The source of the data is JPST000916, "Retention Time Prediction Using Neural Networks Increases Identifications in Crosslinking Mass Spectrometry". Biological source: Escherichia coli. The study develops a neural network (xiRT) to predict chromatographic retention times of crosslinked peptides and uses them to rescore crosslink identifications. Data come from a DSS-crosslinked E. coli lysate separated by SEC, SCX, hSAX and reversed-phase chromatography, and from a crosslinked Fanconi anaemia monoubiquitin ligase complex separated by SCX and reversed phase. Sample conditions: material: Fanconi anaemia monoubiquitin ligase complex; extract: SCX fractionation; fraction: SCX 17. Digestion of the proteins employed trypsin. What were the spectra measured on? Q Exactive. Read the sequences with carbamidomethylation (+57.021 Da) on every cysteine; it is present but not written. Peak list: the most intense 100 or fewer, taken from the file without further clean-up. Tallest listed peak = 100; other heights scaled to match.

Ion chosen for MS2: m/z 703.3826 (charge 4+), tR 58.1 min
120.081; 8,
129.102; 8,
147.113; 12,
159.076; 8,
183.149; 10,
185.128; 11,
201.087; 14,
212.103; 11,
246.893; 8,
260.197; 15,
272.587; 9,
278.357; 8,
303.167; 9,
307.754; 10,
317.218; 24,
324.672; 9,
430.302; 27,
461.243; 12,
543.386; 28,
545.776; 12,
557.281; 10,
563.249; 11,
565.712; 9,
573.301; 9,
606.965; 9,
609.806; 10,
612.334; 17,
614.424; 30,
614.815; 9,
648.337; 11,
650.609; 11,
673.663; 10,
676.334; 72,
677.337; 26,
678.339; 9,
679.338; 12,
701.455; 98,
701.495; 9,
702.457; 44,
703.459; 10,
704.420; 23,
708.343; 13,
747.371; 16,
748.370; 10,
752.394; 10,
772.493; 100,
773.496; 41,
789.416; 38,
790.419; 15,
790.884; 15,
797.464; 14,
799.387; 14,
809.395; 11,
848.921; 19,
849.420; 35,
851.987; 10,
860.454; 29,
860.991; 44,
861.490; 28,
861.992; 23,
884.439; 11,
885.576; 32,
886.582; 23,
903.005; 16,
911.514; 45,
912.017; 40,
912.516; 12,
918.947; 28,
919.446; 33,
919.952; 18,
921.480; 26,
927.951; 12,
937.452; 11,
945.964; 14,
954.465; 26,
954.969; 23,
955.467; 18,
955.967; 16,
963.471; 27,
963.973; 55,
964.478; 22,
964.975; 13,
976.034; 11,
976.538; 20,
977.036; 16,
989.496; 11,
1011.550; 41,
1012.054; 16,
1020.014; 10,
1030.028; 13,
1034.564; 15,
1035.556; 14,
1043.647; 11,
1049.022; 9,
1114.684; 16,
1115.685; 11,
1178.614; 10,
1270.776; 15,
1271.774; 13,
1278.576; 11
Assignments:
y1-H2O 129.102
y1 147.113
int TG 159.076
int IA 185.128
int AE 201.087
y2 260.197
y3 317.218
y4 430.302
y5 543.386
b10(2+) 545.776
b5 563.249
b12(2+) 609.806
b6-CH4SO 612.334
y6 614.424
a6 648.337
b6 676.334
b6 M+1 677.337
b6 M+2 678.339
y7 701.455
y7 M+1 702.457
y7 M+2 703.459
y8 772.493
y8 M+1 773.496
b7 789.416
b7 M+1 790.419
b16(2+) 799.387
b17(2+) 848.921
b17(2+) M+1 849.420
y19-H2O(2+) 851.987
b8 860.454
y19(2+) 860.991
y19(2+) M+1 861.490
y19(2+) M+2 861.992
b18(2+) 884.439
y9 885.576
y9 M+1 886.582
y20-NH3(2+) 903.005
y20(2+) 911.514
y20(2+) M+1 912.017
y20(2+) M+2 912.516
b19-H2O(2+) 918.947
b19-H2O(2+) M+1 919.446
b19-H2O(2+) M+2 919.952
b19(2+) 927.951
b20-H2O(2+) 954.465
b20-H2O(2+) M+1 954.969
b20-H2O(2+) M+2 955.467
b20-H2O(2+) M+3 955.967
b20(2+) 963.471
b20(2+) M+1 963.973
b20(2+) M+2 964.478
b20(2+) M+3 964.975
y21(2+) 976.034
y21(2+) M+1 976.538
y21(2+) M+2 977.036
b9 989.496
y22(2+) 1011.550
y22(2+) M+1 1012.054
b21(2+) 1020.014
y11 1043.647
y12 1114.684
y12 M+1 1115.685
y14 1270.776
y14 M+1 1271.774
Proposed peptide: M(ox)GKTEIIAETGAGQHGVASALASALLGLK (0.99)
PTMs: oxidation on M1; Calculated monoisotopic mass: 2809.5008 Da; Mass error: +0.2 ppm; Protein: Tryptophan synthase beta chain (trpB, Q8X7B6)